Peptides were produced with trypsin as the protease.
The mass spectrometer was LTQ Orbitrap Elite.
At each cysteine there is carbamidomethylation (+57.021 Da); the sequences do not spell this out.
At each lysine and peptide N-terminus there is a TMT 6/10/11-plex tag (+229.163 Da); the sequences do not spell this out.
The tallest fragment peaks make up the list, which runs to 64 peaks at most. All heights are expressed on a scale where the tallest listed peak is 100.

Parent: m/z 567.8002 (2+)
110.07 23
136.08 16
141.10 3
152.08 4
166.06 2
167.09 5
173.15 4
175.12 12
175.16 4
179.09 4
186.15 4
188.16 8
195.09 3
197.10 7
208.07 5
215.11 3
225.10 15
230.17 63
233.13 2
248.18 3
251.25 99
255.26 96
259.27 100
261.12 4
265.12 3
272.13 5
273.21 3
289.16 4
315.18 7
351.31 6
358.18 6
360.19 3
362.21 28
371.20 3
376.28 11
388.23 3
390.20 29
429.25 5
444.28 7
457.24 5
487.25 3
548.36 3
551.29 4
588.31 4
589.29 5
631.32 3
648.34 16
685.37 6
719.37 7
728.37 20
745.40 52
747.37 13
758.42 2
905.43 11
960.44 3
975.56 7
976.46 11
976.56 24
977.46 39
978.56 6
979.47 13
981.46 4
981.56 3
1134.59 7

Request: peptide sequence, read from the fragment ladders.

Precursor m/z 567.8002 at 2+ works out to 1133.586 Da neutral mass.

Here is the y series, read from the C-terminus and starting from water plus a proton (19.018):
y1 175.12: +156.10 = R
y ion 289.16: +114.04 = tentatively N, or G + G
y ion 388.23: +99.07 = V
y ion 551.29: +163.06 = Y
y ion 648.34: +97.05 = P
y ion 745.40: +97.06 = P
Beyond the last y ion, up to the whole peptide (MH+): 389.19 = C(+57.02) with the terminal +229.16

b ladder (N-terminus first), start = proton (1.007):
b1 390.20: +389.19 = C(+57.02) with the terminal +229.16
b2 487.25: +97.05 = P
b4 747.37: +260.12 = a gap (could be L/I + M(+15.99), or P + Y, in either order)

That gives CPPYV{114.04}R; these steps do not settle the rest.

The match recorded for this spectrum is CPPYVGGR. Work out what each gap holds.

Gap 114.04 -> GG (114.043)
Total: 1133.585 Da calculated, 1133.586 Da from the precursor.

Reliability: very strong
Ions assigned:
mz,ion
136.08,immonium Y
175.12,y_1
215.11,y_2-NH3
230.17,tag ion
272.13,y_3-NH3
289.16,y_3
358.18,PPY internal
360.19,PYV internal
362.21,a_1
371.20,y_4-NH3
388.23,y_4
390.20,b_1
457.24,PPYV internal
487.25,b_2
551.29,y_5
631.32,y_6-NH3
648.34,y_6
719.37,a_4
728.37,y_7-NH3
745.40,y_7
747.37,b_4
1134.59,parent